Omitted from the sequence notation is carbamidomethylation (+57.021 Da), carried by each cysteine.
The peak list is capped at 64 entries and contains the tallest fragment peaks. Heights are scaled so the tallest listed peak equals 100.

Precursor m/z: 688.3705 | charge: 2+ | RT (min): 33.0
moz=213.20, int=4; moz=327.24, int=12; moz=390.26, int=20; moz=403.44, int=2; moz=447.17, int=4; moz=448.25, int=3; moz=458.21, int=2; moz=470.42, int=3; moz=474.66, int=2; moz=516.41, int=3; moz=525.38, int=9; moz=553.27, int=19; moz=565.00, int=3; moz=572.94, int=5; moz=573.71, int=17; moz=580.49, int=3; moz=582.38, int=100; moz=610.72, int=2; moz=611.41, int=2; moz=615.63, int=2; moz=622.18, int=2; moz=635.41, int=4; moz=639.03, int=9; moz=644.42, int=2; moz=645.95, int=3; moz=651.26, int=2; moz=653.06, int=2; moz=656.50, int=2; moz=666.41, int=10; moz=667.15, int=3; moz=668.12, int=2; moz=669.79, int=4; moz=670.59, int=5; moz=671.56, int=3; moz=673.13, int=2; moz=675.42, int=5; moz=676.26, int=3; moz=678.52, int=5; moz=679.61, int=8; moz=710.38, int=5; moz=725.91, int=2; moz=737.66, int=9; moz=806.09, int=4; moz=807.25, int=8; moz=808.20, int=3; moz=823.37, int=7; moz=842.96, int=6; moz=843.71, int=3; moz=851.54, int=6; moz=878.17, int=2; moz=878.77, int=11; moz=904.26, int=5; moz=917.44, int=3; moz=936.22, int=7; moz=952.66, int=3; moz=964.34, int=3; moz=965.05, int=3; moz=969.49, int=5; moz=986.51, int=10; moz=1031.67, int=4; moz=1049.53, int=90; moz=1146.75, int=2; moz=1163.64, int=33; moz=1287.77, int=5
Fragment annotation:
  390.26 y3 +SQR
  553.27 y4 +Y
  666.41 y5 +L
  851.54 y7 +NA
  952.66 y8 +T
  1049.53 y9 +P
  1163.64 y10 +N
  582.38 y10²⁺
  639.03 y11²⁺ +I
  213.20 b2 +VI
  327.24 b3 +N
  525.38 b5 +PT
  710.38 b7 +NA
  823.37 b8 +L
  986.51 b9 +Y
  969.49 b9-NH3
  611.41 a6
  679.61 precursor-H2O²⁺
Ranking:
#1 VINPTNALYSQR | 0.99
Precursor error: +0.6 ppm
Intensity explained: 67%
Backbone bonds with an ion: 8 of 11
Order not fixed by the main ion series: N6-A7, S10-R12

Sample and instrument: Origin (species): Verticillium longisporum. Recorded for this sample: strain: Vl43; material: culture supernatant (exoproteome); medium: simulated xylem medium; time: 4 days in test medium after 4 days pre-culture. Digestion of the proteins employed trypsin. Instrument and fragmentation method: LTQ Orbitrap Velos, CID. Fragment m/z values are accurate only to about 0.5.